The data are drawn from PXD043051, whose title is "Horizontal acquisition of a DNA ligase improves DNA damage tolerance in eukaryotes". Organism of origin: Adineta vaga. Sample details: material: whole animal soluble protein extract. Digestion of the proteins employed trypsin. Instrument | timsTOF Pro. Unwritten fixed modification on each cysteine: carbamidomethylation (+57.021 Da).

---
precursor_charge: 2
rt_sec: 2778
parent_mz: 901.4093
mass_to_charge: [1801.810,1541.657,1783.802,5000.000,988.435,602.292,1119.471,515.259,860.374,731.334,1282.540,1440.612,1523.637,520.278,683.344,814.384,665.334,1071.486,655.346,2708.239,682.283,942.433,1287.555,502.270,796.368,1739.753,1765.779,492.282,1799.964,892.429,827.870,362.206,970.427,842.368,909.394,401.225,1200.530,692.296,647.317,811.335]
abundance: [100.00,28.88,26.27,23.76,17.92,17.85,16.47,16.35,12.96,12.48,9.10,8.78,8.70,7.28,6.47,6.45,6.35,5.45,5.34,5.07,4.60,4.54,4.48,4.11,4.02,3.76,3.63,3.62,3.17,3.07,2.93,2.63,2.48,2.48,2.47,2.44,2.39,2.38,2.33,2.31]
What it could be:
  FLTGTYMQEESPEGGR | 99%
Theoretical neutral mass: 1800.7989 Da
Intensity explained: 80%
Bonds covered: 11 of 15
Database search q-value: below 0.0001
Measured neutral mass: 1800.804 Da
Order not fixed by the main ion series: P12-R16
Assigned peaks: 362.21 (b3), 401.23 (b4-H2O), 492.28 (a5), 502.27 (b5-H2O), 515.26 (y5), 520.28 (b5), 602.29 (y6), 655.35 (a6), 665.33 (b6-H2O), 683.34 (b6), 692.30 (y12²⁺), 731.33 (y7), 796.37 (b7-H2O), 814.38 (b7), 827.87 (y15²⁺), 842.37 (y8-H2O), 860.37 (y8), 942.43 (b8), 970.43 (y9-H2O), 988.44 (y9), 1071.49 (b9), 1119.47 (y10), 1200.53 (b10), 1282.54 (y11), 1287.56 (b11), 1440.61 (y13), 1523.64 (y14-H2O), 1541.66 (y14), 1801.81 (parent)